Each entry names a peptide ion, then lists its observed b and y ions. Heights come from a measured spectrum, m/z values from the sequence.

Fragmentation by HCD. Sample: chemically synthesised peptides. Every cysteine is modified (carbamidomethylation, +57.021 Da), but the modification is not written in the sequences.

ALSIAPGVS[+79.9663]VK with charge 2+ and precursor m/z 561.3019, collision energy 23
147.1128	4	y1
185.1284	35	b2
272.1605	26	b3
333.6647	4	y6++
369.1833	3	y7++
385.2445	8	b4
413.1796	5	y3
456.2816	19	b5
469.2414	13	y9++
525.7834	3	y10++
569.2695	6	y5
666.3222	100	y6
737.3593	63	y7
850.4434	17	y8
876.4227	13	b9
937.4754	85	y9

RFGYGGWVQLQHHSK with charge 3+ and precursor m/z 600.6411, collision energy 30
147.1128	22	y1
234.1448	20	y2
371.2037	25	y3
375.2063	7	y6++
412.6956	19	b7++
439.2356	7	y7++
462.2298	10	b8++
488.7698	14	y8++
508.2627	25	y4
524.2616	7	b4
526.2590	6	b9++
581.2831	8	b5
581.8094	2	y9++
582.8011	2	b10++
636.3212	22	y5
638.3045	58	b6
715.3598	12	b12++
749.4053	46	y6
783.8893	11	b13++
824.3839	100	b7
827.4053	11	b14++
877.4639	37	y7
923.4523	40	b8
976.5323	13	y8
1051.5109	18	b9
1164.5948	5	b10
1292.6534	7	b11
1429.7124	2	b12

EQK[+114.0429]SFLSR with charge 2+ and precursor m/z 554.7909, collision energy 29
175.1190	11	y1
258.1085	6	b2
262.1510	34	y2
375.2350	25	y3
426.2403	19	y6++
490.2696	3	y7++
500.2463	11	b3
522.3035	34	y4
609.3355	100	y5
851.4734	40	y6

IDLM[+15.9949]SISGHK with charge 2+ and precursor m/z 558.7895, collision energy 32
147.1128	17	y1
229.1183	66	b2
284.1717	11	y2
341.1932	14	y3
342.2024	26	b3
388.1920	16	y7++
428.2252	48	y4
444.7340	58	y8++
489.2378	7	b4
502.2475	34	y9++
541.3093	56	y5
576.2698	3	b5
628.3413	100	y6
775.3767	58	y7
776.3859	17	b7
888.4608	36	y8
970.4662	3	b9
1003.4877	51	y9